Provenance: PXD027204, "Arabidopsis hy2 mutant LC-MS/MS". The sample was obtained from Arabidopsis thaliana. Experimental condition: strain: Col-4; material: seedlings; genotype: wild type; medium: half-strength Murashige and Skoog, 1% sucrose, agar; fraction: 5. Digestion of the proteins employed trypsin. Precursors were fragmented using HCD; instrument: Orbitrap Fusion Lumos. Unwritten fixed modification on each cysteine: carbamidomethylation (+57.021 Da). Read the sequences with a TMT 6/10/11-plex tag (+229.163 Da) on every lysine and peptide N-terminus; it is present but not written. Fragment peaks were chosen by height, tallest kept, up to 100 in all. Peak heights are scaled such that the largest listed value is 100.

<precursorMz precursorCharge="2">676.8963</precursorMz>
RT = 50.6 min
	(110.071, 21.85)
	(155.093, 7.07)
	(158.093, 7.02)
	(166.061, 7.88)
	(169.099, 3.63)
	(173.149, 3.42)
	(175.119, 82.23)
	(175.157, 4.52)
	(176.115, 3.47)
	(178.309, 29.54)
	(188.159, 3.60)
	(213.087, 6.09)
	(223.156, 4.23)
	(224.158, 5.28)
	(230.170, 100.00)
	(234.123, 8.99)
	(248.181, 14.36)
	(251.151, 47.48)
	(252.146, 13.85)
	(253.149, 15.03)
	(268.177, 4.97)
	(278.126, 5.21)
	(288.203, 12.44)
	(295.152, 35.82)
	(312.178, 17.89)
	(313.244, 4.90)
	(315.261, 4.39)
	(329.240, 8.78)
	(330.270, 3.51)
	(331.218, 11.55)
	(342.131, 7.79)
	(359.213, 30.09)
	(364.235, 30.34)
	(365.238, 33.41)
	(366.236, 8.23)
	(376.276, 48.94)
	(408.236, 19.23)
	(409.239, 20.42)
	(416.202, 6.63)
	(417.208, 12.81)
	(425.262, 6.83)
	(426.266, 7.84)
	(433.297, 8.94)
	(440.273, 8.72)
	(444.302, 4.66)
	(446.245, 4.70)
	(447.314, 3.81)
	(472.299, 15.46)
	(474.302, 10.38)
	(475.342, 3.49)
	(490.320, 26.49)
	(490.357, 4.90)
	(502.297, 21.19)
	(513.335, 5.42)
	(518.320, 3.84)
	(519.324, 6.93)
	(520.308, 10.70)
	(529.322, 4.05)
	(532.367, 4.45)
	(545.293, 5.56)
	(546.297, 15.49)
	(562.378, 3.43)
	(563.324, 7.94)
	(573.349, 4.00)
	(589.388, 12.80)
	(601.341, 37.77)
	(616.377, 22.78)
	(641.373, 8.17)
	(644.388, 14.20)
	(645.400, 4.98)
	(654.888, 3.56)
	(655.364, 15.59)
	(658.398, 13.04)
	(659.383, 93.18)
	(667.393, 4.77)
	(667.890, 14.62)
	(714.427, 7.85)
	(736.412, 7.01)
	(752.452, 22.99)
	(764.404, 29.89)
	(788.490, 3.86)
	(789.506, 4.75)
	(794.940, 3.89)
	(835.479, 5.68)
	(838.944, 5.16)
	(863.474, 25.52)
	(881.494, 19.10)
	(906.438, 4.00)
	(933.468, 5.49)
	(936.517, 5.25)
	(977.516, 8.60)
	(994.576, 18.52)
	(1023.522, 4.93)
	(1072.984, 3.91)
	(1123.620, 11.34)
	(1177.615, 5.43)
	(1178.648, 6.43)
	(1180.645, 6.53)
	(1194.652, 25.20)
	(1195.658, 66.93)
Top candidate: ELEYVNK (prob. 99%)
Chemical formula: C56[13C]8H103N11[15N]2O18 | Calculated mass: 1351.7753 Da | Precursor mass error: +2.0 ppm | Intensity explained: 30%
Peak annotations: cleaved tag 230.170; a1 331.218; b1 359.213; y1 376.276; a2 444.302; b2 472.299; y2 490.320; a3 573.349; y3 589.388; b3 601.341; parent-H2O 2+ 667.890; a4 736.412; y4 752.452; b4 764.404; a5 835.479; b5 863.474; y5 881.494; b6 977.516; y6 994.576